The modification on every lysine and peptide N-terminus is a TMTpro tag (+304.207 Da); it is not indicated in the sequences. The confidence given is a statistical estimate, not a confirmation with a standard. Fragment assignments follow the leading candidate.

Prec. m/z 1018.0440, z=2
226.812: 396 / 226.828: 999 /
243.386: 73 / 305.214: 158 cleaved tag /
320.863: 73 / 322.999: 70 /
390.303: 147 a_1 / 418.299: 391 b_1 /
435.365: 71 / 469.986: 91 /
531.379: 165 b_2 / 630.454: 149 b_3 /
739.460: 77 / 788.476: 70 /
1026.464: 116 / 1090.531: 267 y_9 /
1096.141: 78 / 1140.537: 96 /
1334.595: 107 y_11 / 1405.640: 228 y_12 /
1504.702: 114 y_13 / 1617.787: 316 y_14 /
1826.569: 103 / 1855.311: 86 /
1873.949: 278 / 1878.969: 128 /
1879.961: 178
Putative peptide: ILVAEDNMTNQEVVR
Reliability: probable, 90%
Chemical formula: C80[13C]7H148N22[15N]2O29S
Share of listed intensity explained: 41%
Protein match: Sensory/regulatory protein RpfC (Bd3430, Q6MHV5)
Residues: 485-499
Taxon: Bdellovibrio bacteriovorus

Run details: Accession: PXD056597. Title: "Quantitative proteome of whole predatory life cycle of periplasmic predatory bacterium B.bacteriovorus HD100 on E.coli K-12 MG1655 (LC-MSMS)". Sample: Bdellovibrio bacteriovorus HD100. The sample: strain: HD100 and K-12 MG1655; material: cell pellet; genotype: wild type; medium: Ca/HEPES buffer. Cleavage enzyme: trypsin. These spectra were measured on Orbitrap Fusion Lumos.